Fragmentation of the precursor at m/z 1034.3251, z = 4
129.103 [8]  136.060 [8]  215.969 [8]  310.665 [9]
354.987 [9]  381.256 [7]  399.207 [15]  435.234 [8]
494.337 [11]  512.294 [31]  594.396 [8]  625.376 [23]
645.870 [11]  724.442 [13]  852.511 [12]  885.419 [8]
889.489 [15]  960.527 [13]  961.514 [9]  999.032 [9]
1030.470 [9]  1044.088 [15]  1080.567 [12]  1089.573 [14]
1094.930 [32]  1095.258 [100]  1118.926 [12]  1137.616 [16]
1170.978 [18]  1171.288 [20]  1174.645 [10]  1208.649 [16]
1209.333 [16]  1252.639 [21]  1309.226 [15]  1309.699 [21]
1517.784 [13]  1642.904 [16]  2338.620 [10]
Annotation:
435.234,y3 +PYR
889.489,y9
960.527,y10 +A
1174.645,y12 +DV
1252.639,y24++
1094.930,y31+++
1137.616,y33+++ +GA
399.207,b4
512.294,b5 +L
625.376,b6 +I
724.442,b7 +V
852.511,b9 +GA
1642.904,b32-H2O++
494.337,internal PVALI
1095.258,y31+++ M+1
Top hit: MPVALIVGAPPMLQVIGPQKTPEHLNDLDVAGGLAGVPYR
Estimated confidence: 90%
Precursor mass error: +13.1 ppm
Share of listed intensity explained: 54%
From protein: 3-octaprenyl-4-hydroxybenzoate carboxy-lyase (C3Y92_05150, A0A4P6HHQ7)
Location: 229-268
Stretches of unproven order: M1-A4, G8-A9, P10-I16, G17-L28, D29-V30, G32-V37, P38-R40

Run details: Sample conditions: material: cells; genotype: wild type; treatment: electron donor: methanol; dose: 20 mM; medium: sulfate basal medium with cobalt and vitamin B12; time: mid-exponential phase. The sample was digested using trypsin. Spectra from Orbitrap Exploris 480, fragmentation method HCD.